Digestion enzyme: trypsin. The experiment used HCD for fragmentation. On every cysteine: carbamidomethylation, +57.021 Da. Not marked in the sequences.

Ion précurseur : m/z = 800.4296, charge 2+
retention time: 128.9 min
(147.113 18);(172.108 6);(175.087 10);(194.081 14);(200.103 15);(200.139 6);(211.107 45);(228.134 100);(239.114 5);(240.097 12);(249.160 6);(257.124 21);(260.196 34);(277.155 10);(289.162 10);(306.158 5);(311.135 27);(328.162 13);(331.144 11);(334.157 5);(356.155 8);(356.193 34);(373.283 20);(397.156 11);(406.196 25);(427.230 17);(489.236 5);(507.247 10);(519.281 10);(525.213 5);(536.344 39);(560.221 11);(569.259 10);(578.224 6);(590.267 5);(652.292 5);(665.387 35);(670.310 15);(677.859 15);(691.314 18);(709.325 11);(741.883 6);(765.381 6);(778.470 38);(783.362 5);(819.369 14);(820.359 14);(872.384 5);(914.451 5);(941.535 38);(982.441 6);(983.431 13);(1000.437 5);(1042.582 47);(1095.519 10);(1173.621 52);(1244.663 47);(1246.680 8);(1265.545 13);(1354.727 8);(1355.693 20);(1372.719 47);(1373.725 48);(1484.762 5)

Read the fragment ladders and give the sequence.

In neutral form, the 2+ precursor at m/z 800.4296 has a mass of 1598.845 Da.

y series, C-terminal residue first, counted from water plus a proton (19.018):
y1 147.113: +128.095 = K
y2 260.196: +113.083 = L/I
y3 373.283: +113.087 = L/I
y4 536.344: +163.061 = Y
y5 665.387: +129.043 = E
y6 778.470: +113.083 = L/I
y7 941.535: +163.065 = Y
y8 1042.582: +101.047 = T
y9 1173.621: +131.039 = M
y10 1244.663: +71.042 = A
y11 1372.719: +128.056 = Q
Remaining mass between the last y ion and MH+: 227.13 = a gap consistent with A + R, or L/I + N, or Q + V

b series, N-terminal residue first, counted from a proton (1.007):
b2 228.134: +227.127 = a gap consistent with A + R, or L/I + N, or Q + V
b3 356.193: +128.059 = Q
b4 427.230: +71.037 = A

These steps get as far as <227.127>QAMTYLEYLLK, leaving the gaps open. Each L may be isoleucine.

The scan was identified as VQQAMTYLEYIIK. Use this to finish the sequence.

227.127 = VQ (calculated 227.127)
The whole peptide comes to 1598.838 Da, against 1598.845 measured.

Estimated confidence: 0.99
Identified fragments:
147.113 y1 +K
260.196 y2 +I
373.283 y3 +I
536.344 y4 +Y
665.387 y5 +E
778.470 y6 +L
941.535 y7 +Y
1042.582 y8 +T
1173.621 y9 +M
1244.663 y10 +A
1372.719 y11 +Q
228.134 b2 +VQ
356.193 b3 +Q
427.230 b4 +A
1355.693 y11-NH3
677.859 y11-H2O 2+
741.883 y12-H2O 2+
211.107 b2-NH3
200.139 a2
172.108 int. QA-CO
200.103 int. QA
249.160 int. YL-CO
257.124 int. QQ
277.155 int. YL
328.162 int. QQA
331.144 int. QAM
406.196 int. YLE
507.247 int. TYLE
519.281 int. LEYI
569.259 int. YLEY
1373.725 y11 isotope